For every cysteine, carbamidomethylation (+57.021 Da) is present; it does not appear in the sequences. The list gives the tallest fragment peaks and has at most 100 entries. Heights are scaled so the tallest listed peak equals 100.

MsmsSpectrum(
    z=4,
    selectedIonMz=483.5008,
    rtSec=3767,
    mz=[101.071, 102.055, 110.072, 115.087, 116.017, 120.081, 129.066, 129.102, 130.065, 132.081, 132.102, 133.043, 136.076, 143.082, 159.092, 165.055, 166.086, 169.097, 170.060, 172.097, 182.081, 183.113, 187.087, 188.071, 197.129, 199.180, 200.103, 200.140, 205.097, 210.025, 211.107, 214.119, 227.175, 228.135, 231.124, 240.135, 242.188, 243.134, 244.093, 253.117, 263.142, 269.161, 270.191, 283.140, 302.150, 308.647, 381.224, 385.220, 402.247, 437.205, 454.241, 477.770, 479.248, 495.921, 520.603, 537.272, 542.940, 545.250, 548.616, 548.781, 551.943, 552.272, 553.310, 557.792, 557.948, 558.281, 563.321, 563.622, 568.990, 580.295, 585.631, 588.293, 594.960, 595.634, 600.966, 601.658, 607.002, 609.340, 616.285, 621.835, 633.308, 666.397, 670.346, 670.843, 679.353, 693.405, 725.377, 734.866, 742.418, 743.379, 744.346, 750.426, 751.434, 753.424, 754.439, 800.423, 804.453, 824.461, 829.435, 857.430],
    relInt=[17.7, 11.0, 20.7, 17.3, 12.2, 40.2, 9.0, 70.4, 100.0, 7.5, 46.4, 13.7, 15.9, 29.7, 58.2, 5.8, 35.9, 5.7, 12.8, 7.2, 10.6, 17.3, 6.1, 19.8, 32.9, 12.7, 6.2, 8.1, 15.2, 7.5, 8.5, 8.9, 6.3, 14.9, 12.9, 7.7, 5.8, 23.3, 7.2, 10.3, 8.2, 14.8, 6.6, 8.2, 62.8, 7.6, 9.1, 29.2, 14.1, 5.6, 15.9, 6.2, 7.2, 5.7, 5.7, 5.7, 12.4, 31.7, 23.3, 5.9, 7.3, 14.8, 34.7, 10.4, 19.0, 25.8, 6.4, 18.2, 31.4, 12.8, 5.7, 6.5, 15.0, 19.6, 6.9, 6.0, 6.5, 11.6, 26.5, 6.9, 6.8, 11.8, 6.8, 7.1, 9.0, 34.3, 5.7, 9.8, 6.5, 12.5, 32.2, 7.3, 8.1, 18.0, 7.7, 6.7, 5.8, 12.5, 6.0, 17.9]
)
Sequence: RLDCAQLKEKN(deam)QWQL - high, 90%; or RLDCAQLKEKNQ(deam)WQL - very low, 5%
Molecular formula: C83H135N25O26S
Theoretical neutral mass: 1929.9731 Da
Mass error: +0.5 ppm
Matched intensity: 29%
Bonds covered: 12 of 14
Protein match: 2',3'-cyclic-nucleotide 3'-phosphodiesterase (CNP, P09543)
Taxon: Homo sapiens
Precursor neutral mass: 1929.974 Da
Peak assignments, assuming the first: 101.071 imm(Q); 102.055 imm(E); 132.102 y1; 133.043 imm(C(cam)); 159.092 imm(W); 243.134 y2-NH3; 270.191 b2; 308.647 b5 2+; 385.220 b3; 479.248 precursor-NH3 4+; 495.921 b12 3+; 545.250 b4; 548.781 b9-H2O 2+; 557.792 b9 2+; 557.948 b13 3+; 558.281 b13 3+ iso1; 588.293 a5; 616.285 b5; 621.835 b10 2+; 670.346 b11-H2O 2+; 670.843 b11-H2O 2+ iso1; 679.353 b11 2+; 734.866 b12-NH3 2+; 743.379 b12 2+; 744.346 b6; 829.435 a7; 857.430 b7

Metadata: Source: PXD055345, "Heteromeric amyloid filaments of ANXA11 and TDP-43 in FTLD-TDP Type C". Origin (species): Homo sapiens. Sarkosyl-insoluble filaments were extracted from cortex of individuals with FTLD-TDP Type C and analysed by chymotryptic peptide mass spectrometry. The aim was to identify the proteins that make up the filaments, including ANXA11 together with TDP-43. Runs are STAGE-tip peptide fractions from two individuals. The sample: material: prefrontal cortex, sarkosyl-insoluble filament extract; clinical group: FTLD-TDP type C; extract: sarkosyl-insoluble, chymotrypsin digest; fraction: 3. The digesting enzyme was chymotrypsin. Acquisition: HCD on Q Exactive Plus.